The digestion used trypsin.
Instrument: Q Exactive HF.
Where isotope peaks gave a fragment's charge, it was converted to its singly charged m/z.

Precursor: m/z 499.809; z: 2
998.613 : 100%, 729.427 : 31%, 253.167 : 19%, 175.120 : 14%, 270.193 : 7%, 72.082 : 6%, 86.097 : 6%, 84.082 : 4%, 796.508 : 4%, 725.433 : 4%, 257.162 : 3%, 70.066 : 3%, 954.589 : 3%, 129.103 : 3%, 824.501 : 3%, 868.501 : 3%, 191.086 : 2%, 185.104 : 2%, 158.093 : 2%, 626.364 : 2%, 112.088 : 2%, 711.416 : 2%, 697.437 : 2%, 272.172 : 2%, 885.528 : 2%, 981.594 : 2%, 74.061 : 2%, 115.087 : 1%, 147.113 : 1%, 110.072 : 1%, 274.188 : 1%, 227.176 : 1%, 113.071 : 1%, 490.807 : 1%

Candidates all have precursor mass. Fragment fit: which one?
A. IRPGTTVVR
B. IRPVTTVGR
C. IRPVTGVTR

A
The counts of b and y ions that match are 8 for A, 5 for B and 5 for C.

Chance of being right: 99%
Identified fragments: 175.12 [y1] | 274.19 [y2] | 729.43 [y7] | 885.53 [y8] | 270.19 [b2] | 626.36 [b6] | 725.43 [b7] | 824.50 [b8] | 158.09 [y1-NH3] | 257.16 [y2-NH3] | 711.42 [y7-H2O] | 868.50 [y8-NH3] | 253.17 [b2-NH3] | 697.44 [a7] | 796.51 [a8] | 490.81 [p-H2O++] | 998.61 [p] | 70.07 [imm. P] | 72.08 [imm. V] | 74.06 [imm. T] | 86.10 [imm. L/I] | 112.09 [imm. R-NH3]